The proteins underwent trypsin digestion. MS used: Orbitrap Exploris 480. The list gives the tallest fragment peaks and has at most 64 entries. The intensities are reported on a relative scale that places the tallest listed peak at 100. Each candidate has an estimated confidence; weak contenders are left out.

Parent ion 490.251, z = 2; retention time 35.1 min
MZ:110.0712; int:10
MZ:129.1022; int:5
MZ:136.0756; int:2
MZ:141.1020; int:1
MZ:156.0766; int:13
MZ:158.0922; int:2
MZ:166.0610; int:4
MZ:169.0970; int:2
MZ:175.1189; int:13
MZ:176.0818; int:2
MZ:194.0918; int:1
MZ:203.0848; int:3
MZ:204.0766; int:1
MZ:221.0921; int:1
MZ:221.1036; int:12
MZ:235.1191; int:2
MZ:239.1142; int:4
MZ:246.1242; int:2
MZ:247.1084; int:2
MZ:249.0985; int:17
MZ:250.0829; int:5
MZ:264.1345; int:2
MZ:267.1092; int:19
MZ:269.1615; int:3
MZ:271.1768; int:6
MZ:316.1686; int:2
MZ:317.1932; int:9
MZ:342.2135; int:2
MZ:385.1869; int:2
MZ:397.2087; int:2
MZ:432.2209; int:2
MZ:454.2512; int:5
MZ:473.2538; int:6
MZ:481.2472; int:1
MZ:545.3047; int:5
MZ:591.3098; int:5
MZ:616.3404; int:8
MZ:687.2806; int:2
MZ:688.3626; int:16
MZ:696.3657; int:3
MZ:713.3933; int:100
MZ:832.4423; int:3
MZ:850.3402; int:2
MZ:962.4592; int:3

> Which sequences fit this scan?
EHPALDAAR
P(correct): 0.99

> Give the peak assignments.
175.1189 -> y1, 317.1932 -> y3, 432.2209 -> y4, 545.3047 -> y5, 616.3404 -> y6, 713.3933 -> y7, 267.1092 -> b2, 158.0922 -> y1-NH3, 696.3657 -> y7-NH3, 832.4423 -> y8-H2O, 249.0985 -> b2-H2O, 239.1142 -> a2, 481.2472 -> precursor-H2O(2+), 141.1020 -> int PA-CO, 169.0970 -> int PA, 235.1191 -> int HP, 397.2087 -> int PALD, 110.0712 -> imm. H

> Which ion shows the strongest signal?
Ion y7 is the peak at m/z 713.3933: the last 7 residues (PALDAAR), charge 1+.

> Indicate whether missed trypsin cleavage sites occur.
It has none.

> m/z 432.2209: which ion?
It is y4 at m/z 432.2209: the last 4 residues (DAAR), charge 1+.

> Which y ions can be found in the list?
y1, y3, y4, y5, y6 and y7.